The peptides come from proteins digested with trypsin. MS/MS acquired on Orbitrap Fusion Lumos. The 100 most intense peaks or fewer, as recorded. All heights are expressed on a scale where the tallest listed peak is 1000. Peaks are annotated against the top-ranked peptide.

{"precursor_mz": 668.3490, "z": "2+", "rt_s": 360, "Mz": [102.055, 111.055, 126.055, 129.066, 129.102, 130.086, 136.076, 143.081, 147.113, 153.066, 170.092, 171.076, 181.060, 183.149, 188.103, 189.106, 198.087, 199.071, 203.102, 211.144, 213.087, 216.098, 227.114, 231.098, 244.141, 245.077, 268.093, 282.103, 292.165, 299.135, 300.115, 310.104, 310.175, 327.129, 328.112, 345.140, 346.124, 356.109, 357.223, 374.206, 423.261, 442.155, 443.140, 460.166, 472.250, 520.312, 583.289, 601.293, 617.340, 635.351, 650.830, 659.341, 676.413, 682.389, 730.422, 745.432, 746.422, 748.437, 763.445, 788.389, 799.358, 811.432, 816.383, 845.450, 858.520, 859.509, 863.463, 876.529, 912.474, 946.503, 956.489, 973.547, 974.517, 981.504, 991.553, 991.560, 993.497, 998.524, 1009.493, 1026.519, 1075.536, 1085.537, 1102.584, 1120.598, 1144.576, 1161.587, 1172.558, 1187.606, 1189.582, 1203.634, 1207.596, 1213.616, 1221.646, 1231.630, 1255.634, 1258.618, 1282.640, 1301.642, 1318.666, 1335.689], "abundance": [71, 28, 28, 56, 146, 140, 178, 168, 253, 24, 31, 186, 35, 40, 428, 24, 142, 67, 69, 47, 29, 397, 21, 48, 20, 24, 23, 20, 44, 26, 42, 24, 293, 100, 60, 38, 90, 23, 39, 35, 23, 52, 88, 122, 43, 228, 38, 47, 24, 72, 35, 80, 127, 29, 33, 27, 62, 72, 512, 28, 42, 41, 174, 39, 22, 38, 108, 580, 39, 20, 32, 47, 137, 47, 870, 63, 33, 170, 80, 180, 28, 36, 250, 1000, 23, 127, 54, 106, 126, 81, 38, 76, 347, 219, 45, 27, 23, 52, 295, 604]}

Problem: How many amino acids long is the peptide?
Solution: Number of residues: 11.

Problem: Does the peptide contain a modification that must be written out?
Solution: Modifications to report: none.

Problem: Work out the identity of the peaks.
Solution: {"102.055": "imm E", "129.102": "y1-H2O", "130.086": "y1-NH3", "136.076": "imm Y", "147.113": "y1", "183.149": "int PL-CO", "188.103": "a2", "189.106": "a2 isotope", "198.087": "b2-H2O", "199.071": "b2-NH3", "203.102": "int TE-CO", "211.144": "int PL", "213.087": "int TE-H2O", "216.098": "b2", "231.098": "int TE", "244.141": "int SR", "245.077": "int ED", "292.165": "y2-H2O", "310.175": "y2", "327.129": "b3-H2O", "328.112": "b3-NH3", "345.140": "b3", "346.124": "int TED", "357.223": "int LSR", "374.206": "int PLY", "423.261": "y3", "442.155": "b4-H2O", "443.140": "b4-NH3", "460.166": "b4", "472.250": "int DLSR", "520.312": "y4", "659.341": "precursor-H2O(2+)", "676.413": "y5", "745.432": "y6-H2O", "746.422": "y6-NH3", "763.445": "y6", "788.389": "a7", "799.358": "b7-NH3", "816.383": "b7", "858.520": "y7-H2O", "859.509": "y7-NH3", "876.529": "y7", "973.547": "y8-H2O", "991.560": "y8", "998.524": "a9", "1009.493": "b9-NH3", "1026.519": "b9", "1102.584": "y9-H2O", "1120.598": "y9", "1161.587": "a10", "1172.558": "b10-NH3", "1189.582": "b10", "1203.634": "y10-H2O", "1221.646": "y10", "1335.689": "precursor"}

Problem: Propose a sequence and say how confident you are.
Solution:
- NTEDLSRPLYK [0.99]

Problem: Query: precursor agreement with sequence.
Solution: The expected m/z is 668.3488, making the error +0.3 ppm.

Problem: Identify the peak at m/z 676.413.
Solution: m/z 676.413 is identified as y5, representing the last 5 residues (RPLYK), charge 1+.

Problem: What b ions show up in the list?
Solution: b2, b3, b4, b7, b9 and b10.

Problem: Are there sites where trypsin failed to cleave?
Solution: No missed sites.